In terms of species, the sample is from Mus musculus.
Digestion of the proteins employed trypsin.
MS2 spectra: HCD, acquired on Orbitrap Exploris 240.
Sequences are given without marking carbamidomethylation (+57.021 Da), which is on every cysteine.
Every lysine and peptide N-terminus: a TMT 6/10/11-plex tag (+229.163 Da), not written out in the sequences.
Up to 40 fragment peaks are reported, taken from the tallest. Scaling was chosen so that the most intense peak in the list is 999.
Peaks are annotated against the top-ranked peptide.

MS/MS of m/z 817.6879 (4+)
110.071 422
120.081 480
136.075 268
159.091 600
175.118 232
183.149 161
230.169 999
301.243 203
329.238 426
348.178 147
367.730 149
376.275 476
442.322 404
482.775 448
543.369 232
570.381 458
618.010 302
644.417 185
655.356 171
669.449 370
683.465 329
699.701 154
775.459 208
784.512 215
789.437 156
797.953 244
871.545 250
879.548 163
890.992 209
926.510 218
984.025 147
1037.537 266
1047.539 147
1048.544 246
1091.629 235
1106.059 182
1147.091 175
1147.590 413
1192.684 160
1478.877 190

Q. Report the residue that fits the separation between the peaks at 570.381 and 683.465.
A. The difference is 113.084, which corresponds to leucine or isoleucine (L/I), residue mass 113.084.

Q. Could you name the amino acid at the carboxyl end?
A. Arginine, symbol R.

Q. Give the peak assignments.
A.
175.118 → y1
367.730 → y4++
482.775 → y6++
797.953 → y10++
890.992 → y11++
926.510 → y12++
618.010 → y12+++
984.025 → y13++
1048.544 → y14++
1106.059 → y15++
329.238 → b1
442.322 → b2
570.381 → b3
683.465 → b4
784.512 → b5
871.545 → b6
789.437 → y10-NH3++
301.243 → a1
159.091 → immonium W
230.169 → whole tag

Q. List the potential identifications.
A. VLQLTSWDEDAWASKDTEAMKR
ID confidence: 0.99
Other contenders: none found